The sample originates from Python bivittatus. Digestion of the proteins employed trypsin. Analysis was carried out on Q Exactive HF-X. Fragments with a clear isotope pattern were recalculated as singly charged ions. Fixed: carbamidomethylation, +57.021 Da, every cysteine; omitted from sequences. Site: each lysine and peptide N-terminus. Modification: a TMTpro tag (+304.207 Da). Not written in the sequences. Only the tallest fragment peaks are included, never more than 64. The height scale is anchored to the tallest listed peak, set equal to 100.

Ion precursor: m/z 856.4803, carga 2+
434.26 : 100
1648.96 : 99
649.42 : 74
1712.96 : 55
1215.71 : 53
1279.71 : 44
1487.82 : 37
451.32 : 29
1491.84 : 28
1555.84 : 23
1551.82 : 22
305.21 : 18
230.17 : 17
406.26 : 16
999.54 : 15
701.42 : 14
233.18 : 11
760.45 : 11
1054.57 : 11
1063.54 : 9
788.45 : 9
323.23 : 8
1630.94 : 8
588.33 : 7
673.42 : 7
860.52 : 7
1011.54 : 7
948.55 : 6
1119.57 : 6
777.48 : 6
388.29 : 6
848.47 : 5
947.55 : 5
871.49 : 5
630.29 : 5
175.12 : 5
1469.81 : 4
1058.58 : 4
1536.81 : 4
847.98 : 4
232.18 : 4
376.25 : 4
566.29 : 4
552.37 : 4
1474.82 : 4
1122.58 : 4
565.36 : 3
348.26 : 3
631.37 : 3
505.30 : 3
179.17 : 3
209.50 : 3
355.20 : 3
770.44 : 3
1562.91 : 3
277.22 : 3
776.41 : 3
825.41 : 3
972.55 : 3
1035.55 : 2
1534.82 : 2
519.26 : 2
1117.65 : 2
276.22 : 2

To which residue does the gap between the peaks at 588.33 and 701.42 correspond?
Measured gap 113.09 versus residue mass 113.08: a match to leucine or isoleucine (L/I).

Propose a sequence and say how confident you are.
EPGLSM(ox)QPTK
Probability correct: 99%
Lower-ranked matches: n/a

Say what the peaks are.
b1+ 434.26 | y3+ 649.42 | y1+ 451.32 | intact tag 305.21 | a1+ 406.26 | b7-CH4SO+ 999.54 | b4+ 701.42 | y4-NH3+ 760.45 | b7+ 1063.54 | b5+ 788.45 | b3+ 588.33 | a4+ 673.42 | y5-CH4SO+ 860.52 | y6+ 1011.54 | y6-CH4SO+ iso1 948.55 | y4+ 777.48 | y6-CH4SO+ 947.55 | b6-CH4SO+ 871.49 | int PGLSM(ox)Q 630.29 | y2+ 552.37 | int PGLS 355.20 | b5-H2O+ 770.44 | a7+ 1035.55 | y8-CH4SO+ 1117.65

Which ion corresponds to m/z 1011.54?
The peak at m/z 1011.54 belongs to y6+, i.e. the last 6 residues (SMQPTK), charge 1+.

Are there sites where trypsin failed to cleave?
Zero.

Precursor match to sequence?
The m/z calculates to 856.4809, so the error is -0.6 ppm.